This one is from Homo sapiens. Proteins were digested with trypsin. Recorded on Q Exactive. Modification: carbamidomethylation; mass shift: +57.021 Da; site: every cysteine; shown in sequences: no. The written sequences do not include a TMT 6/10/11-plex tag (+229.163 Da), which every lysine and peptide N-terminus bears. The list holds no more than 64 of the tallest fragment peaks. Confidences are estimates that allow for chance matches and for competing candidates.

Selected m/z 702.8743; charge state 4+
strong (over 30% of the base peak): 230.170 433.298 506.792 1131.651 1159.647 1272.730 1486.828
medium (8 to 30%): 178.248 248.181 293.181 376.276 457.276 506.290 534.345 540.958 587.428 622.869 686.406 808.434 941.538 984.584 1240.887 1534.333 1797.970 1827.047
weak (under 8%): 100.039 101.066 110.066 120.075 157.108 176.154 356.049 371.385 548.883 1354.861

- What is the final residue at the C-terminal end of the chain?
  K, that is, lysine.

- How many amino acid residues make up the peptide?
  20 amino acid residues.

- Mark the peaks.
  376.276 → y1
433.298 → y2
534.345 → y3
587.428 → b1
941.538 → b4
506.792 → b5^2
1159.647 → b6
1272.730 → b7
686.406 → b8^2
1486.828 → b9
1131.651 → a6
230.170 → tag ion

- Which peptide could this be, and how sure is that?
  KHGCAFLVDEVQTGGGCTGK
Reliability: very high, 99%

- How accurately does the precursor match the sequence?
  theoretical_mz=702.8740; error=+0.5 ppm.

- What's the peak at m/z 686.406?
  That peak, m/z 686.406, is b8^2: the first 8 residues (KHGCAFLV), charge 2+.

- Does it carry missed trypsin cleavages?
  1 missed, following K1.